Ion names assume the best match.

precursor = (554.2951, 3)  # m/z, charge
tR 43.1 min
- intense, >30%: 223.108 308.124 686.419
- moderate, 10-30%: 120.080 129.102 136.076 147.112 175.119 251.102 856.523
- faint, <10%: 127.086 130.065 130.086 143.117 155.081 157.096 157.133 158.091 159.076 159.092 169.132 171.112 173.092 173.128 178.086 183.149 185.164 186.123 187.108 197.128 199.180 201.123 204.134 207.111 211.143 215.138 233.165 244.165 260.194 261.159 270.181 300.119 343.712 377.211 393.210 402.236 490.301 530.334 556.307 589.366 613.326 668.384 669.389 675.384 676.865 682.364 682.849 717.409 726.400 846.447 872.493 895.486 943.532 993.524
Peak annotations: 120.080 F immonium, 129.102 y1-H2O, 130.086 y1-NH3, 147.112 y1, 159.092 W immonium, 183.149 a2, 211.143 b2, 270.181 a3, 300.119 int PSD, 343.712 y7^2, 402.236 y4, 530.334 y5, 669.389 y7-NH3, 686.419 y7, 872.493 y8, 943.532 y9
ID: LPSDSFAAWGVKPGTK [very strong, 98%]
Chemical formula: C77H117N19O22 | Calculated monoisotopic mass: 1659.8621 Da | Share of listed intensity explained: 40% | Bonds covered: 7 of 15 | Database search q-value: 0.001 | Precursor neutral mass: 1659.863 Da | Stretches of unproven order: L1-P2, S3-A7, G10-V11, P13-T15
Probably co-isolated: SYGLPVITTR, charge 2, m/z 553.81; its peaks: 175.119 y1, 251.102 b2, 308.124 b3, 377.211 y3, 589.366 y5, 856.523 y8

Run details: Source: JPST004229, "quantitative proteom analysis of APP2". In terms of species, the sample is from Arabidopsis thaliana. The study examines how Rubisco large subunit (RbcL) in Arabidopsis is processed at its N-terminus by chloroplast aminopeptidases (MetAP1C, AMPP2) and the acetyltransferase GNAT7. It asks how disrupting this pathway affects Rubisco assembly, stimulation and stability. This dataset is a quantitative proteome analysis related to AMPP2. Proteolysis was carried out with trypsin. How were the spectra acquired? On Orbitrap Exploris 480, using HCD.